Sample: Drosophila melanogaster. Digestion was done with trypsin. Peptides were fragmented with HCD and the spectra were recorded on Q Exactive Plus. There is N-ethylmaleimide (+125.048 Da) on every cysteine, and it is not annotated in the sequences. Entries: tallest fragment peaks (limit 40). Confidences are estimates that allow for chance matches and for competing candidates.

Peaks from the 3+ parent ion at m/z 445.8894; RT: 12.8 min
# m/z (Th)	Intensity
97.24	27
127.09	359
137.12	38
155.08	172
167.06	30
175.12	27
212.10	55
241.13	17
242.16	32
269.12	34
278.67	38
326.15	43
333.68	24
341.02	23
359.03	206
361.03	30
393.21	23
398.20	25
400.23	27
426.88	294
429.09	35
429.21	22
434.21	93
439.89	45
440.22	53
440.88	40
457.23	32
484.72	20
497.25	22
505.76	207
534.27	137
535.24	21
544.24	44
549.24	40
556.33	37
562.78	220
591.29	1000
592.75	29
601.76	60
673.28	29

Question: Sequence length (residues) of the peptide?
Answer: 15 amino acid residues.

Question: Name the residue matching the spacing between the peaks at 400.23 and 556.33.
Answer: The spacing comes out at 156.10. That corresponds to arginine (R), residue mass 156.10.

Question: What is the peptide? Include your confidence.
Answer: GPGGGPGAGGDRPQR
Chance of being right: 99%

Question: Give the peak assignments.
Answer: {"175.12": "y1", "400.23": "y3", "556.33": "y4", "278.67": "y4++", "393.21": "y7++", "457.23": "y9++", "505.76": "y10++", "534.27": "y11++", "562.78": "y12++", "591.29": "y13++", "426.88": "y14+++", "155.08": "b2", "212.10": "b3", "269.12": "b4", "326.15": "b5", "497.25": "y10-NH3++", "127.09": "a2", "241.13": "a4", "439.89": "parent-H2O+++", "440.22": "parent-NH3+++"}